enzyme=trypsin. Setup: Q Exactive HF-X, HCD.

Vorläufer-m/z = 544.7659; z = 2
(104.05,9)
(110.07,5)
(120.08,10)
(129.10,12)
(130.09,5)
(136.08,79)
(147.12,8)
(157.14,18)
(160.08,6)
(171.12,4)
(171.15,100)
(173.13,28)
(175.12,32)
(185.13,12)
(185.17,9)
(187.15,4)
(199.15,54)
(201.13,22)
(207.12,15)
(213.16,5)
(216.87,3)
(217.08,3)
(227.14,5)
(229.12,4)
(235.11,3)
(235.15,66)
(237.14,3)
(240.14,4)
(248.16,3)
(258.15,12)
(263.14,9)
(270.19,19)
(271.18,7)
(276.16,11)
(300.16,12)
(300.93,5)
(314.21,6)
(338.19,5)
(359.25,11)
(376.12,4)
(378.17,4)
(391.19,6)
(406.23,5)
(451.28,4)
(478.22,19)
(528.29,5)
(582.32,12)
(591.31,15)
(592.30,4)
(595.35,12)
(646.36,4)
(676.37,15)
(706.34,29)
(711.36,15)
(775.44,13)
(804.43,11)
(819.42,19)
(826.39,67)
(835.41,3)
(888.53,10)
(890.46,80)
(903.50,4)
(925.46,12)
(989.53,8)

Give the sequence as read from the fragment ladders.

The uncharged mass of the precursor at m/z 544.7659 (2+) is 1087.517 Da.

y series | from C-terminus | start H2O + H+ (19.018):
y1 175.12: +156.10 = R
y2 338.19: +163.07 = Y
y3 451.28: +113.09 = L/I
y4 582.32: +131.04 = M
y5 711.36: +129.04 = E
y6 826.39: +115.03 = D
y7 925.46: +99.07 = V
MH+ exceeds the last y ion by 163.06, corresponding to Y

Take a proton (1.007) as the start and read the b series from the N-terminus:
b2 263.14: +262.13 = maybe V + Y; order not shown
b3 378.17: +115.03 = D

So the match is YVDEMLYR, and its mass works out to 1087.501 Da. These steps cannot tell L from I.

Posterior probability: 0.99
Labelled peaks: 175.12 y1 | 338.19 y2 | 451.28 y3 | 582.32 y4 | 711.36 y5 | 826.39 y6 | 925.46 y7 | 263.14 b2 | 378.17 b3 | 235.15 a2 | 376.12 int(DEM) | 104.05 Imm-M | 136.08 Imm-Y
Further peaks fit a co-eluting peptide: VVAIDISDEK (2+), giving 147.12 y1 | 199.15 b2 | 270.19 b3 | 276.16 y2 | 391.19 y3 | 478.22 y4 | 591.31 y5 | 706.34 y6 | 819.42 y7 | 890.46 y8 | 989.53 y9